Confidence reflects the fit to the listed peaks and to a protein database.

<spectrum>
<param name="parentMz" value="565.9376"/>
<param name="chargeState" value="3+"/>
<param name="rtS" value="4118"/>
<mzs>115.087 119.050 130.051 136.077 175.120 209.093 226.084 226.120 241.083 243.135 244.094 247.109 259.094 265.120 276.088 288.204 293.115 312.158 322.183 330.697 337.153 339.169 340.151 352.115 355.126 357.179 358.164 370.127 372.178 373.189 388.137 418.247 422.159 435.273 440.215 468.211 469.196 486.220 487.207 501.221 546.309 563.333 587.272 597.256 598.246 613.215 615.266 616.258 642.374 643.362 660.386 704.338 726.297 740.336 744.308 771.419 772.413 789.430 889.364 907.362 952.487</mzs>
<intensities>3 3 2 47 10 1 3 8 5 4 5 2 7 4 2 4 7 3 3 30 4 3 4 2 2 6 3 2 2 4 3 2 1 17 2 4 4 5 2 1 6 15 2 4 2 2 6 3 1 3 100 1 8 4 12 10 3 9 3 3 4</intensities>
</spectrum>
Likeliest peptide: QDLEEEYEPQFLR, secure, 99%
Mass error: +7.2 ppm | Protein match: Syncoilin (SYNC, Q9H7C4) | Location: 337-349 | Protein's organism: Homo sapiens | Order not fixed by the main ion series: Q1-D2
Annotation: 136.077 is Y immonium, 175.120 is y1, 226.084 is b2-18, 226.120 is int PQ, 241.083 is int EE-18, 243.135 is int LE, 244.094 is b2, 259.094 is int EE, 265.120 is int EY-28, 288.204 is y2, 293.115 is int EY, 322.183 is y5-17^2, 330.697 is y5^2, 339.169 is b3-18, 340.151 is b3-17, 357.179 is b3, 358.164 is int DLE, 370.127 is int EEE-18, 372.178 is int LEE, 373.189 is int PQF, 388.137 is int EEE, 418.247 is y3-17, 422.159 is int EEY, 435.273 is y3, 468.211 is b4-18, 469.196 is b4-17, 486.220 is b4, 487.207 is int DLEE, 501.221 is int LEEE, 546.309 is y4-17, 563.333 is y4, 587.272 is a5, 597.256 is b5-18, 615.266 is b5, 643.362 is y5-17, 660.386 is y5, 726.297 is b6-18, 744.308 is b6, 771.419 is y6-18, 789.430 is y6, 889.364 is b7-18, 952.487 is y7

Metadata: The sample was sourced from Homo sapiens. For digestion, trypsin was used. Fragmented using HCD.